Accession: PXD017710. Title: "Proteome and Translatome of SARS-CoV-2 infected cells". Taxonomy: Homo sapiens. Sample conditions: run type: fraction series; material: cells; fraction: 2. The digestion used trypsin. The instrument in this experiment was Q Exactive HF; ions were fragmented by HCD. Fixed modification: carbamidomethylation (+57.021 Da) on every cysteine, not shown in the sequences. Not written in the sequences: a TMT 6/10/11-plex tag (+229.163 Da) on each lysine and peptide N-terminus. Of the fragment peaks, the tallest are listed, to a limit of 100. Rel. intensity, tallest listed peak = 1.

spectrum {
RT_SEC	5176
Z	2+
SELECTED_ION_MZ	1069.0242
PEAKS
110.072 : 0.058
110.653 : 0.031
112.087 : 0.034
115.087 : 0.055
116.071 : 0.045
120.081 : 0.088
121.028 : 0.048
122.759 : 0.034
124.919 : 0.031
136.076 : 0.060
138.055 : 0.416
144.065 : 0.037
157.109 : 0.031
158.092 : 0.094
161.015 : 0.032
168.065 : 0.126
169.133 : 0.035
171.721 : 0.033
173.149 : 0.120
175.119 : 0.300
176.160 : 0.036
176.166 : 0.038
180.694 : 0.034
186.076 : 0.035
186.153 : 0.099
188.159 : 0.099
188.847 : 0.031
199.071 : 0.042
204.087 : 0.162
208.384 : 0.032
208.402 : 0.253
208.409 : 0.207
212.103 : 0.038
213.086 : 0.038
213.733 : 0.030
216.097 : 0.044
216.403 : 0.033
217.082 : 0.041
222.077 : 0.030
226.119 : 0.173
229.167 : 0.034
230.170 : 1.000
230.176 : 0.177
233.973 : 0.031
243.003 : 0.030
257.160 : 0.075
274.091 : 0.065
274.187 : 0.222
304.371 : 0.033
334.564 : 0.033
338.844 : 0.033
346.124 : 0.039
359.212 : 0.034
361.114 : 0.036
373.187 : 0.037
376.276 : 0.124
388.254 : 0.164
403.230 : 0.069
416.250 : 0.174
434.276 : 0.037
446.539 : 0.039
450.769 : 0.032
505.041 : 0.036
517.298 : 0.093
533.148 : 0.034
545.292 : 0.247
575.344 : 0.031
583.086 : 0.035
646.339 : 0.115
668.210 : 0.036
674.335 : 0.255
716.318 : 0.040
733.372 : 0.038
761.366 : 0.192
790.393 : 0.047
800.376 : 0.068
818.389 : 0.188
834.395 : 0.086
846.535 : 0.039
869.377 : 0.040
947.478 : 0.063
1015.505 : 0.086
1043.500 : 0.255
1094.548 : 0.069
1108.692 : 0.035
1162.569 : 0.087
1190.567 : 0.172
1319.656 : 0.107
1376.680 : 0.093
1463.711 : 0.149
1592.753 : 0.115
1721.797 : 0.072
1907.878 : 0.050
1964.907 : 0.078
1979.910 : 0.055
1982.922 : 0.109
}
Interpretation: WEESGPQFITNSEEVR [0.99]
Mods: only the fixed ones
Molecular formula: C91[13C]4H142N23[15N]O32
Precursor error: +0.6 ppm
Explained intensity: 56%
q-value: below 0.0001
Source protein: Mitotic spindle assembly checkpoint protein MAD2A (MAD2L1, Q13257)
Taxon: Homo sapiens
Measured neutral mass: 2136.034 Da
Stretches of unproven order: P6-Q7, T10-E13
Fragment matches:
  230.17 whole tag
  175.12 y1
  674.34 b3
  1043.50 b7
  545.29 b2
  274.19 y2
  761.37 b4
  818.39 b5
  416.25 b1
  1190.57 b8
  388.25 a1
  1463.71 y13
  646.34 a3
  1592.75 y14
  1319.66 y11
  158.09 y1-NH3
  517.30 a2
  1376.68 y12
  120.08 imm F
  1162.57 a8
  1015.51 a7
  834.40 y7
  257.16 y2-NH3
  1721.80 y15
  1094.55 y9
  403.23 y3
  800.38 b5-H2O
  947.48 y8
  790.39 a5
  716.32 y6-NH3
  346.12 internal-EES
  733.37 a4
  373.19 internal-PQF
  112.09 imm R-NH3
  157.11 y1-H2O